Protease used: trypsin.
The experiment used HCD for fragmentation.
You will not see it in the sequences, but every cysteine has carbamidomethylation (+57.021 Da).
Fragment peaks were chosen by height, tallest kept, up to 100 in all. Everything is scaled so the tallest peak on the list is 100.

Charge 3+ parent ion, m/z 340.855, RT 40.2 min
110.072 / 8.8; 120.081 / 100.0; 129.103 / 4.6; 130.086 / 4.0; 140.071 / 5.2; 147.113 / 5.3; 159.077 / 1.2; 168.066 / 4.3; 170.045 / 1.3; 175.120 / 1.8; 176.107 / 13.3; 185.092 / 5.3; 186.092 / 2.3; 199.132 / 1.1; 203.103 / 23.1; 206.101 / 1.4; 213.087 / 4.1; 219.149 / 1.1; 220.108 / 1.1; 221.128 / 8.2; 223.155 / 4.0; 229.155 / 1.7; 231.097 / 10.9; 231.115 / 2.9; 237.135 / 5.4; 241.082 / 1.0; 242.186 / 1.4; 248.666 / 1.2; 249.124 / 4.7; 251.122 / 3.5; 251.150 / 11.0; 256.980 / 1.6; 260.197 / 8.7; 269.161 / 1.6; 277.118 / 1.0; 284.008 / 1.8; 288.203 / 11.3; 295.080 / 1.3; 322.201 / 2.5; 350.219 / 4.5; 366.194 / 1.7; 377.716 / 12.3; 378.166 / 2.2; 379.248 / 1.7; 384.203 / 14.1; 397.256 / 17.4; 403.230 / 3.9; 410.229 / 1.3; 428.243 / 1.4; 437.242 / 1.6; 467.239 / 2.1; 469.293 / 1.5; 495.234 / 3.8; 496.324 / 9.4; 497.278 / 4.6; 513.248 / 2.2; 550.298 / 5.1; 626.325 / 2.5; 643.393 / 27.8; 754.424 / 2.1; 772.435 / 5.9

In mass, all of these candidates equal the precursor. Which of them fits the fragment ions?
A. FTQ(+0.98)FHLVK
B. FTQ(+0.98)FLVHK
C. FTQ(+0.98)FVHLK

FTQ(+0.98)FVHLK, choice C. Matched b and y ion counts: 9 for A, 9 for B and 12 for C.

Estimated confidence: 99%
Fragment matches:
110.072,imm(H)
120.081,imm(F)
129.103,y1-H2O+
130.086,y1-NH3+
147.113,y1+
199.132,y3++
203.103,internal TQ(+0.98)-CO
213.087,internal TQ(+0.98)-H2O
221.128,a2+
223.155,internal HL-CO
231.097,internal TQ(+0.98)
231.115,b2-H2O+
237.135,internal VH
242.186,y2-H2O+
248.666,y4++
249.124,b2+
251.150,internal HL
260.197,y2+
277.118,internal Q(+0.98)F
322.201,y5++
350.219,internal VHL
378.166,b3+
379.248,y3-H2O+
384.203,internal FVH
397.256,y3+
428.243,y7-H2O++
437.242,y7++
496.324,y4+
513.248,internal Q(+0.98)FVH
643.393,y5+
772.435,y6+